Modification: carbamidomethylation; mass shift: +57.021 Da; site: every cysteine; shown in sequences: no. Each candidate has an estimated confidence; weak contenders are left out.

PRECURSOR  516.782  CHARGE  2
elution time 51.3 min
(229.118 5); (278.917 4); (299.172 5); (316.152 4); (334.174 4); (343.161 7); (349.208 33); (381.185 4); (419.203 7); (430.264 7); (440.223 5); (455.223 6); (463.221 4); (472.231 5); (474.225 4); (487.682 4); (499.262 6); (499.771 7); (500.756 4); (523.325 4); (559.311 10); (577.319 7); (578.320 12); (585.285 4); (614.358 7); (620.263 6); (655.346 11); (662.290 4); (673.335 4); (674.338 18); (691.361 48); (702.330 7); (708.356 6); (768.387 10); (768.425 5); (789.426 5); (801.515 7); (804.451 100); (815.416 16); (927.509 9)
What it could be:
1. DLLNEVTTK (99%)
Formula: C44H77N11O17; Monoisotopic mass: 1031.5499 Da; Explained intensity: 56%; Backbone bonds with an ion: 5 of 8; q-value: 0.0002; Protein: Outer membrane lipoprotein-sorting protein (SAMN05444388_106153, A0A1M5Q2X5); Residues whose order the peaks leave open: D1-L2, T7-K9
Assignments: 804.45 = y7, 691.36 = y6, 349.21 = y3, 674.34 = y6-17, 559.31 = y5-18, 577.32 = y5, 343.16 = NEV internal, 430.26 = y4-18, 229.12 = b2, 585.29 = b5

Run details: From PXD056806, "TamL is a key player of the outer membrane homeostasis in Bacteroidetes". The sample was prepared from Flavobacterium johnsoniae. Recorded for this sample: medium: CYE medium. Digestion of the proteins employed trypsin. The experiment used timsTOF Pro as its mass spectrometer.